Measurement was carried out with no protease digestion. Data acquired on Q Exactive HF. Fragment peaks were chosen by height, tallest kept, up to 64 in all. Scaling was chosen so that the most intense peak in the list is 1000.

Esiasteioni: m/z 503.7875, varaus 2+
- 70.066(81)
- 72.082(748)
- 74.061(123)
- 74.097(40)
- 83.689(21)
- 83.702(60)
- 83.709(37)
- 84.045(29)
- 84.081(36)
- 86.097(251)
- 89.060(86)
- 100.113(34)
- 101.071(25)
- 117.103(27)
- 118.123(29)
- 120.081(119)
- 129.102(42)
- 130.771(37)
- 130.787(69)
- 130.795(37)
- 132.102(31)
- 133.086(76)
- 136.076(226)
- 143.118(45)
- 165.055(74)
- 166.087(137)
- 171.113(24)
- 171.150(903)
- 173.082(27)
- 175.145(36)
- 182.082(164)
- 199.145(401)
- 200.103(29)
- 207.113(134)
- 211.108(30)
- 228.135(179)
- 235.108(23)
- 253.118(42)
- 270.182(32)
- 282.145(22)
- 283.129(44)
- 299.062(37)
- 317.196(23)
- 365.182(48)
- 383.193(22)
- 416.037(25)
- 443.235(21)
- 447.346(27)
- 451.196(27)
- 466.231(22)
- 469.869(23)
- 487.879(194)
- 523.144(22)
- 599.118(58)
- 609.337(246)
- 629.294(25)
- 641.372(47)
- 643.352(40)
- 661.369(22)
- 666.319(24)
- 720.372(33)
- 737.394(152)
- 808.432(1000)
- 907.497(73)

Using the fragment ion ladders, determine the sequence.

Precursor neutral mass is 1005.560 Da (m/z 503.7875, charge state 2+).

y-ion ladder, read starting at the C-terminus, from H2O plus a proton (19.018):
y1 166.087: +147.069 = F
y2 253.118: +87.031 = S
y 609.337: +356.219 = a stretch that the mass alone does not identify
y 737.394: +128.057 = Q
y 808.432: +71.038 = A
y 907.497: +99.065 = V
Mass difference, last y ion to MH+: 99.07 = V

b series (read from the N-terminus; start 1.007, a proton):
b2 199.145: +198.138 = a mass that would fit V + V
b3 270.182: +71.037 = A
b 641.372: +371.190 = a stretch that the mass alone does not identify
Delta mass, final b ion to full peptide (MH+ minus water): 347.19 = a stretch that the mass alone does not identify

b 641.372 plus y 609.337 differs from the neutral mass plus two protons by 243.13 = possibly D + K, or R + S (order not shown)
b 641.372 plus y 253.118 differs from the neutral mass plus two protons by 113.09 = L/I

These singly charged ions give only part of the sequence: VVAQ[243.13 Da]LSF. Mass does not tell L from I, so L stands for either.

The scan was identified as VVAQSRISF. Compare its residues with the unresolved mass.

SR accounts for the 243.13 gap (calc. 243.133).
Calculated mass 1005.561 Da; observed 1005.560 Da.

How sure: 0.99
Peak identities: 808.432 = y7+ | 171.150 = a2+ | 72.082 = imm(V) | 199.145 = b2+ | 86.097 = imm(L/I) | 609.337 = y5+ | 737.394 = y6+ | 166.087 = y1+ | 120.081 = imm(F) | 907.497 = y8+ | 641.372 = b6+ | 143.118 = internal-VA-CO | 253.118 = y2+ | 720.372 = y6-NH3+ | 270.182 = b3+ | 200.103 = internal-AQ | 84.045 = imm(Q-NH3) | 101.071 = imm(Q) | 171.113 = internal-VA | 235.108 = y2-H2O+ | 443.235 = internal-AQSR